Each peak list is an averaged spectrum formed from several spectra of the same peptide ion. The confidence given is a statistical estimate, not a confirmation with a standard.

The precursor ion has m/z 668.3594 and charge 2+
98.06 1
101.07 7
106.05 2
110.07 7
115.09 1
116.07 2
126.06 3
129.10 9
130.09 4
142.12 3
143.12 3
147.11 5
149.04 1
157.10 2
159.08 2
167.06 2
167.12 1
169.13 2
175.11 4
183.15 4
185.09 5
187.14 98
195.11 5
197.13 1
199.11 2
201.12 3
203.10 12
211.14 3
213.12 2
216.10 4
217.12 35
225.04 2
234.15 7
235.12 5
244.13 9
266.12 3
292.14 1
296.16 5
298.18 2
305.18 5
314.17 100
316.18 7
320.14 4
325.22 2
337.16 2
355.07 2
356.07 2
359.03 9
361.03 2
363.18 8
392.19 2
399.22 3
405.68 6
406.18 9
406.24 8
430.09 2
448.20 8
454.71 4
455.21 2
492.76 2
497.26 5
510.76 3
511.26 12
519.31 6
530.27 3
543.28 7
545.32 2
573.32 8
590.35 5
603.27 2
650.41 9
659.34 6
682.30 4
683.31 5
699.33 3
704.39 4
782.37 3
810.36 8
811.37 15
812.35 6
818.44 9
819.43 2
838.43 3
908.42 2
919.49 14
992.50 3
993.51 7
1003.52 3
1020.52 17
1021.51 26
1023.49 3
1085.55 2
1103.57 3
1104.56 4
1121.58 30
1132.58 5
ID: TITTTNNALTASK [firm]
Chemical formula: C55H98N16O22
Calculated monoisotopic mass: 1334.7042 Da
Order not fixed by the main ion series: T1-I2, L9-T10
What each peak is: y1-H2O+ at 129.10 | y1-NH3+ at 130.09 | y1+ at 147.11 | int. AS at 159.08 | int. TT-CO at 175.11 | int. TT-H2O at 185.09 | a2+ at 187.14 | b2-H2O+ at 197.13 | int. TT at 203.10 | int. TN at 216.10 | y2-NH3+ at 217.12 | y2+ at 234.15 | b3-H2O+ at 298.18 | y3+ at 305.18 | b3+ at 316.18 | b4-H2O+ at 399.22 | y5+ at 519.31 | y6+ at 590.35 | y7+ at 704.39 | y8+ at 818.44 | y8+ isotope at 819.43 | y9+ at 919.49 | b11-NH3+ at 1085.55 | y11-H2O+ at 1103.57 | y11-NH3+ at 1104.56 | y11+ at 1121.58

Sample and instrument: The material is from Escherichia coli. Fragmented using HCD.